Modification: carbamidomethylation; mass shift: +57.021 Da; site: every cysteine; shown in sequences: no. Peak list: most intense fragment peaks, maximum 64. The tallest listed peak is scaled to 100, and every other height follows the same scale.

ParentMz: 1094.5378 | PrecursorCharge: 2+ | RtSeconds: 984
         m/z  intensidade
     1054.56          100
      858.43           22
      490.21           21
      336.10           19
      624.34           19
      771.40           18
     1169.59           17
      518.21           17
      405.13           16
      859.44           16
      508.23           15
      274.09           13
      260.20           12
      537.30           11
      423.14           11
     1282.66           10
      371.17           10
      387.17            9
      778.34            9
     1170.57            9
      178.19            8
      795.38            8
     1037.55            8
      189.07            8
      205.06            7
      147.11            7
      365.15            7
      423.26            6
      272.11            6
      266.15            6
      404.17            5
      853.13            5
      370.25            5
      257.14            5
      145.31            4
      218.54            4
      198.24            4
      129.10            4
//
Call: M[Oxidation]GMSIIEQLDPVSFSNYLK [moderate, 75%]; else MGM[Oxidation]SIIEQLDPVSFSNYLK [very weak, 20%]
Measured neutral mass: 2187.061 Da
Ion assignments, taking the likeliest candidate: 129.10 y1-H2O | 147.11 y1 | 189.07 GM internal | 205.06 b2 | 260.20 y2 | 272.11 b3-CH4SO | 336.10 b3 | 365.15 SNY internal | 405.13 b4-H2O | 423.14 b4 | 423.26 y3 | 518.21 b5-H2O | 537.30 y4 | 624.34 y5 | 771.40 y6 | 1054.56 y9 | 1169.59 y10 | 1282.66 y11

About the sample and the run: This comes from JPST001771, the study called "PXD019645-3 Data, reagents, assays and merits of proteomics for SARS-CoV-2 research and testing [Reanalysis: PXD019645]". Sample details: material: cells. Digest: trypsin. Instrument used: Orbitrap Fusion Lumos.